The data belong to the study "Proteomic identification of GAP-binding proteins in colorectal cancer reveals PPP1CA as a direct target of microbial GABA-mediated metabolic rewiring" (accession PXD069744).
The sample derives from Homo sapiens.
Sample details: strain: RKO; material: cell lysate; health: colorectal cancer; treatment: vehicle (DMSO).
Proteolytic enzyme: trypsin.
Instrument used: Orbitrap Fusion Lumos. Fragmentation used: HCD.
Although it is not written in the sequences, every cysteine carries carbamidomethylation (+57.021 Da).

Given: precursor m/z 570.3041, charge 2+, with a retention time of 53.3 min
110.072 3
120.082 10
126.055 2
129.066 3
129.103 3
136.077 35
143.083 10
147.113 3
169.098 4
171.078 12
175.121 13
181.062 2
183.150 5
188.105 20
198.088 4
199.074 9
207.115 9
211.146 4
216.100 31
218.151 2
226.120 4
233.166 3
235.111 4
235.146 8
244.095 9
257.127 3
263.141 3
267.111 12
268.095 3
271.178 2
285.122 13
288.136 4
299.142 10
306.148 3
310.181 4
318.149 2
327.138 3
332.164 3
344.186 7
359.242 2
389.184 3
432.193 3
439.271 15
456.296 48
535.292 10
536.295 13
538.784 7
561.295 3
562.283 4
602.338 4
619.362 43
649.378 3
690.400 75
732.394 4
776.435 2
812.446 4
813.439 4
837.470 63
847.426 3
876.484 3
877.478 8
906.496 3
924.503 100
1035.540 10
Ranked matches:
1) NTSFAYPAIR 0.99
Chemical formula: C52H78N14O15
Calculated mass: 1138.5771 Da
Cleavages seen: 7 of 9
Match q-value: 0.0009
Source protein: Small ribosomal subunit protein mS29 (DAP3, P51398)
Protein positions: 114-123
Observed mass: 1138.594 Da
Residues whose order the peaks leave open: N1-T2, A8-I9
Annotation: y1 = 175.121; y3 = 359.242; y4 = 456.296; y5 = 619.362; y5++ = 310.181; y6 = 690.400; y7 = 837.470; y8 = 924.503; b2 = 216.100; y2-NH3 = 271.178; y4-NH3 = 439.271; y5-NH3 = 602.338; y8-H2O = 906.496; b2-H2O = 198.088; b2-NH3 = 199.074; b3-H2O = 285.122; b4-H2O = 432.193; a2 = 188.105; precursor-H2O++ = 561.295; internal PA = 169.098; internal SF-CO = 207.115; internal SF = 235.111; internal SFA-H2O = 288.136; internal SFA = 306.148; internal AYP = 332.164; imm(F) = 120.082; imm(Y) = 136.077